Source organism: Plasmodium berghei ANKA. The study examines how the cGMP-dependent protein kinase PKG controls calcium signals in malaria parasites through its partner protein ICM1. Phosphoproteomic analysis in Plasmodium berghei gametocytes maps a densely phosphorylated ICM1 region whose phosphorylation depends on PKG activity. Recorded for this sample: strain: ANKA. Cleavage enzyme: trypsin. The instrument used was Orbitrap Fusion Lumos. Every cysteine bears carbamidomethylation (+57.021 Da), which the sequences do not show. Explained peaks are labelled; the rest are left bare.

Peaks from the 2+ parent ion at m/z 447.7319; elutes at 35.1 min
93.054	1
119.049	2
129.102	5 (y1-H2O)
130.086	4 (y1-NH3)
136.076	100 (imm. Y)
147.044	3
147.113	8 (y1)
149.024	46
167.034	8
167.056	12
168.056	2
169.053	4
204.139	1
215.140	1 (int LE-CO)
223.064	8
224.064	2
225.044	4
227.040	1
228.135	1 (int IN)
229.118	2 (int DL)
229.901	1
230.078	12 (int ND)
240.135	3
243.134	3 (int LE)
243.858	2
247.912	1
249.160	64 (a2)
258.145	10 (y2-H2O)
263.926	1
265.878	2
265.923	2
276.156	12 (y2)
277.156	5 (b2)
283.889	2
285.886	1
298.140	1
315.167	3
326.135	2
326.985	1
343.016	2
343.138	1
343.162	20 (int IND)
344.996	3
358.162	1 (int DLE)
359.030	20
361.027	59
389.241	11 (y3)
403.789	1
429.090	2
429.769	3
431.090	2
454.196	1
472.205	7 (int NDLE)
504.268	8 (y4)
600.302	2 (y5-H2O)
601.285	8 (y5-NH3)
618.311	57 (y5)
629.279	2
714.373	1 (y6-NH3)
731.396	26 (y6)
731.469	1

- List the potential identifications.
  YINDLEK
Certainty: confident, 99%
Other possibilities: none

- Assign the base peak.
  The ion observed at m/z 136.076 is imm. Y. It represents the immonium ion of tyrosine.

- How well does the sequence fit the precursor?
  Calculation gives m/z 447.7320, hence an error of -0.2 ppm.

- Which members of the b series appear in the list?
  b2.